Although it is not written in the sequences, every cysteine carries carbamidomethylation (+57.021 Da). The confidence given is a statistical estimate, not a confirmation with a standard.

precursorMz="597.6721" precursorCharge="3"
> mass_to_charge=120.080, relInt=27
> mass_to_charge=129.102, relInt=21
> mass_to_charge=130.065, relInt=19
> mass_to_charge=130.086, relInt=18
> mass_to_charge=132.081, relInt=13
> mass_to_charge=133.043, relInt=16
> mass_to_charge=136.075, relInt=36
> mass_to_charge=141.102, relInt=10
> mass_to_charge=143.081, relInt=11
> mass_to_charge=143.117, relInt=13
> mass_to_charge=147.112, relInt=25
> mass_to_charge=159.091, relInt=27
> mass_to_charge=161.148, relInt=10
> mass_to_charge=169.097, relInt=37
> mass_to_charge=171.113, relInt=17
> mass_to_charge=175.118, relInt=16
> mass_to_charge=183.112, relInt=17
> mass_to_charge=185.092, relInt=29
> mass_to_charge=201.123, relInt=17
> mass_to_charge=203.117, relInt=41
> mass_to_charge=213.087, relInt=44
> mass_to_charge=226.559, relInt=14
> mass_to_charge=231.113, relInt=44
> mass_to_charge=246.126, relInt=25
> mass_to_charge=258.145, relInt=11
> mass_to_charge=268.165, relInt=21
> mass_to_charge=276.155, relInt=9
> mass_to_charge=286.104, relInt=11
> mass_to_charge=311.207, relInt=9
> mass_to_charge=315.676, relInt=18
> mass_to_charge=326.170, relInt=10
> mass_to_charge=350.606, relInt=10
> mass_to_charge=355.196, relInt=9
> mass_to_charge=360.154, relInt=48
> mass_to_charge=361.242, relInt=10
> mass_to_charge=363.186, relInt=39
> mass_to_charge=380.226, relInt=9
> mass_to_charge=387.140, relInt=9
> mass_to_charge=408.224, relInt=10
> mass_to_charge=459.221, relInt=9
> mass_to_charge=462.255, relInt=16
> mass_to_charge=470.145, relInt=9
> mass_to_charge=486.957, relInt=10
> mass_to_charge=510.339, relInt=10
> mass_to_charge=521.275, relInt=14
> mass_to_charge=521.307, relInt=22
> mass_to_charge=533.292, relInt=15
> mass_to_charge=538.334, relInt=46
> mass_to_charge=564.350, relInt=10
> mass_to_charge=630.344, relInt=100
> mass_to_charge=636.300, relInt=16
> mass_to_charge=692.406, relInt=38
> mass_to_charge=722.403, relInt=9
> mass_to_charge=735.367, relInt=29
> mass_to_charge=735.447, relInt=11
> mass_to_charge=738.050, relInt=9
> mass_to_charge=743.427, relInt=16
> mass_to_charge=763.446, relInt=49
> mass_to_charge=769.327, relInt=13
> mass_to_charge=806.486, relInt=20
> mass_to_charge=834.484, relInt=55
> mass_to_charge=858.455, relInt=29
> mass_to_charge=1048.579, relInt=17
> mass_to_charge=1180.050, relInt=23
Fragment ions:
ion	m/z
y1	147.11
y2	276.16
y3	363.19
y4	462.26
y5	533.29
y6	630.34
y6++	315.68
y7	743.43
y8	858.46
b3	311.21
b5	538.33
b7	692.41
b8	763.45
b9	834.48
b11	1048.58
y1-H2O	129.10
y1-NH3	130.09
y2-H2O	258.15
b4-NH3	408.22
b5-NH3	521.31
a5	510.34
a8	735.45
a9	806.49
int LPG	268.17
int DLP	326.17
int PAVS	355.20
Candidates, best first:
1) [Delta:H(2)C(2)]-KGVNLPGAAVDLPAVSEK (70%)
2) anything else (30%)
Measured neutral mass: 1789.994 Da

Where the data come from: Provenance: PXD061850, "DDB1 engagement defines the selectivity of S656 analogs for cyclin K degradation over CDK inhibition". Biological source: Homo sapiens. Conditions of this sample: strain: OCI-AML5; material: cells. The protein sample was treated with trypsin for digestion. Spectra were acquired by HCD fragmentation; the instrument was Q Exactive HF.